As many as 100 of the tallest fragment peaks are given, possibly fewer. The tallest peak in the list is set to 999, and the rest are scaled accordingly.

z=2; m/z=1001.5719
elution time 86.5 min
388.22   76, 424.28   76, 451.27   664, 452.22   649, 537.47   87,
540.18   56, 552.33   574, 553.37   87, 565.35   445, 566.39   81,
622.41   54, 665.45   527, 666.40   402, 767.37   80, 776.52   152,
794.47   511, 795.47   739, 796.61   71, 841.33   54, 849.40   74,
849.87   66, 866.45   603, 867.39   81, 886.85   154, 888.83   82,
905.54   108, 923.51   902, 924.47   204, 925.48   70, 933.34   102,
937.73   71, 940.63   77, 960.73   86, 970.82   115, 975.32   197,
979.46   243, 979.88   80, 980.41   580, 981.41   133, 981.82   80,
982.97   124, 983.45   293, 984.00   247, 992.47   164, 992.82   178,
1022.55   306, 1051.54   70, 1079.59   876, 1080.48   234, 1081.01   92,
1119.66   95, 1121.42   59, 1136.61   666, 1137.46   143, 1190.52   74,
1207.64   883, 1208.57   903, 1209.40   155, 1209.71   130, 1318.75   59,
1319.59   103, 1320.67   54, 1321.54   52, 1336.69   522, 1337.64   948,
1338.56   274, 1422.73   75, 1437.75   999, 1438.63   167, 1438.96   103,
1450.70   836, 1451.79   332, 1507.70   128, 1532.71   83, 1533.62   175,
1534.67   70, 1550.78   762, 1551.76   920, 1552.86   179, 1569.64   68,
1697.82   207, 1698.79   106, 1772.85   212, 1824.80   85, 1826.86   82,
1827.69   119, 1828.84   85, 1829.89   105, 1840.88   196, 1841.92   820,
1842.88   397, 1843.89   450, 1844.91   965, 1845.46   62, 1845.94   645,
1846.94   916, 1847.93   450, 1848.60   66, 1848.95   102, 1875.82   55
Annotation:
- 451.27: y1
- 552.33: y2
- 665.45: y3
- 794.47: y4
- 923.51: y5
- 1022.55: y6
- 1136.61: y7
- 1207.64: y8
- 1336.69: y9
- 1437.75: y10
- 1550.78: y11
- 565.35: b2
- 795.47: b4
- 866.45: b5
- 980.41: b6
- 1079.59: b7
- 1208.57: b8
- 1337.64: b9
- 1450.70: b10
- 1551.76: b11
- 905.54: y5-H2O
- 1119.66: y7-NH3
- 1318.75: y9-H2O
- 1532.71: y11-H2O
- 849.40: b5-NH3
- 1190.52: b8-H2O
- 1319.59: b9-H2O
- 424.28: a1
- 537.47: a2
- 1051.54: a7
- 1422.73: a10
- 992.82: prec-H2O++
- 553.37: y2 isotope
- 566.39: b2 isotope
- 796.61: b4 isotope
- 867.39: b5 isotope
- 924.47: y5 isotope
- 981.41: b6 isotope
- 1080.48: b7 isotope
- 1137.46: y7 isotope
- 1209.40: b8 isotope
- 1338.56: b9 isotope
- 1438.63: y10 isotope
- 1451.79: b10 isotope
- 1552.86: b11 isotope
Proposed peptides:
1) [+304.2071]-FLTEANVEELTK[+304.2071] (99%)
PTMs: a TMTpro tag on the N-terminus and a TMTpro tag on K12 | Error: +0.6 ppm | Share of listed intensity explained: 62% | Source protein: Aspartate--tRNA ligase (aspS, A0A291QBJ1) | Protein positions: 368-379 | Species: Streptomyces formicae | Precursor neutral mass: 2001.129 Da

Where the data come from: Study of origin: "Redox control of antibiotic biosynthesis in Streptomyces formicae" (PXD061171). Species: Streptomyces formicae. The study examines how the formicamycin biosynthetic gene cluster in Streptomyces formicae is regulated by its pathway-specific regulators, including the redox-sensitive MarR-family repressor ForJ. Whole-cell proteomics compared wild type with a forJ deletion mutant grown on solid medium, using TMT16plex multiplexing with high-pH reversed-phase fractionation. The sample: material: whole-cell biomass; medium: SFM agar; time: 5 days growth. Peptides were generated by digestion with trypsin. Spectra were recorded on Orbitrap Eclipse using CID fragmentation. Fragment tolerance: 0.5 m/z.